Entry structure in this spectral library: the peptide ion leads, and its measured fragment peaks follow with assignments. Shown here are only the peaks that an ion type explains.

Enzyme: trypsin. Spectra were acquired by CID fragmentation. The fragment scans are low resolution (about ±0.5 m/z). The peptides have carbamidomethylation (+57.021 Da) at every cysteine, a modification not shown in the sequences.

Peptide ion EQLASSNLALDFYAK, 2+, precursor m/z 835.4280
```text
353.2/40 (b3-18)
371.3/7 (b3)
381.3/20 (y3)
424.3/27 (b4-18)
442.3/7 (b4)
511.2/18 (b5-18 or y4-17)
528.2/36 (y4)
529.3/6 (b5)
643.4/75 (y5)
644.4/12 (y5 M+1)
698.0/11 (y13-18(2+))
707.1/19 (y13(2+))
756.4/71 (y6)
757.5/12 (y6 M+1)
843.4/7 (b8)
896.5/21 (b9-18)
914.5/8 (b9)
940.5/35 (y8)
941.6/15 (y8 M+1)
1027.5/9 (b10)
1054.6/50 (y9)
1055.6/15 (y9 M+1)
1124.6/11 (b11-18 or y10-17)
1141.6/63 (y10)
1210.7/5 (y11-18)
1211.7/7 (y11-17)
1228.6/100 (y11)
1229.7/31 (y11 M+1)
1271.6/8 (b12-18)
1289.6/10 (b12)
1299.7/59 (y12)
1300.7/19 (y12 M+1)
1412.7/42 (y13)
1413.8/6 (y13 M+1)
1434.8/9 (b13-18)
1452.8/6 (b13)
1506.6/6 (b14-17)
```
Certainty: 0.99

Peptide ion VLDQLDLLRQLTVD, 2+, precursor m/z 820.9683
```text
334.3/10 (y3)
569.3/8 (b5)
575.3/14 (y5)
597.9/42 (b10(2+))
654.4/22 (b11(2+))
684.4/13 (b6)
731.5/74 (y6)
844.5/18 (y7)
892.7/8 (b8-18)
910.6/36 (b8)
957.7/11 (y8)
1066.7/64 (b9)
1072.6/17 (y9)
1194.8/27 (b10)
1307.8/100 (b11)
1308.9/11 (b11 M+1)
1408.9/27 (b12)
```
Certainty: 0.99

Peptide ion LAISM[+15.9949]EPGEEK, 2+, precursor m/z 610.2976
```text
185.2/4 (b2)
258.3/4 (y2-18)
276.3/6 (y2)
298.3/4 (b3)
385.4/7 (b4)
387.3/3 (y3-18)
462.0/17 (y8(2+))
518.4/100 (y9(2+))
532.3/5 (b5)
643.4/5 (b6-18)
661.4/13 (b6)
670.4/5 (y6-18)
688.4/26 (y6)
689.4/7 (y6 M+1)
835.5/27 (y7)
836.5/6 (y7 M+1)
904.5/5 (y8-18)
922.4/85 (y8)
923.4/30 (y8 M+1)
944.6/9 (b9)
945.5/5 (b9 M+1)
1017.5/4 (y9-18)
1035.5/24 (y9)
1036.5/10 (y9 M+1)
1073.5/6 (b10)
1106.7/4 (y10)
```
Certainty: 0.99